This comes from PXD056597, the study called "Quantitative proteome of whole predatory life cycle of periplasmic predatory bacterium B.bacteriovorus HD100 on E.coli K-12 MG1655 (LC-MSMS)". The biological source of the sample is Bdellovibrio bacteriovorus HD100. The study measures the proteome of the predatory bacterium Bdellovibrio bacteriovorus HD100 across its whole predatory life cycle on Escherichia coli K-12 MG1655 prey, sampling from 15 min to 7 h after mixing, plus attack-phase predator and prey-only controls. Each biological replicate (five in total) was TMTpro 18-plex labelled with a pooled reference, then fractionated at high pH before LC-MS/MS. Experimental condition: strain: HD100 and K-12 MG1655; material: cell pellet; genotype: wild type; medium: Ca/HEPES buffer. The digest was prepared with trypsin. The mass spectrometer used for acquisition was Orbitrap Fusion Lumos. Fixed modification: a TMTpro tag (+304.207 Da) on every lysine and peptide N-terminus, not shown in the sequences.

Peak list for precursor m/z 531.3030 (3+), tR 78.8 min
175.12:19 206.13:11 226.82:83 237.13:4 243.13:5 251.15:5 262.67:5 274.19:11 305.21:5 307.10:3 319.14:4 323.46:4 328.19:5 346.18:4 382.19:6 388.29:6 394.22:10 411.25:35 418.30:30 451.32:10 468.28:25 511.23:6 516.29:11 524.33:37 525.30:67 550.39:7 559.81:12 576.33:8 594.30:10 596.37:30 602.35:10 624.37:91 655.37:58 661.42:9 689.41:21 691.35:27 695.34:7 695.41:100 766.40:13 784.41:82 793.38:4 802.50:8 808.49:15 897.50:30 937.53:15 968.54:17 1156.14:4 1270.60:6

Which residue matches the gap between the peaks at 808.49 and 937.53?
The observed gap, 129.04, agrees with the residue mass of glutamate (E), 129.04.

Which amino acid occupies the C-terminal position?
Arginine (R).

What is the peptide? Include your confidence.
YGVALEMLHVR (99%)

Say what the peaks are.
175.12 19 y1
206.13 11 y3^2+
226.82 83 unknown
237.13 4 HV internal
243.13 5 LE internal
251.15 5 LH internal
262.67 5 y4^2+
274.19 11 y2
305.21 5 intact tag
307.10 3 unknown
319.14 4 unknown
323.46 4 unknown
328.19 5 y5^2+
346.18 4 unknown
382.19 6 MLH internal
388.29 6 unknown
394.22 10 y3-17
411.25 35 y3
418.30 30 unknown
451.32 10 unknown
468.28 25 b1
511.23 6 EMLH internal
516.29 11 unknown
524.33 37 y4
525.30 67 b2
550.39 7 unknown
559.81 12 unknown
576.33 8 unknown
594.30 10 unknown
596.37 30 a3
602.35 10 unknown
624.37 91 b3
655.37 58 y5
661.42 9 unknown
689.41 21 unknown
691.35 27 unknown
695.34 7 unknown
695.41 100 b4
766.40 13 y6-18
784.41 82 y6
793.38 4 unknown
802.50 8 unknown
808.49 15 b5
897.50 30 y7
937.53 15 b6
968.54 17 y8
1156.14 4 unknown
1270.60 6 unknown
Probable co-eluting peptide: VDGILVPGGFGTR, 3+, precursor 531.31. Ions: b3 576.33, y6 594.30, b4 689.41, y7 691.35, b5 802.50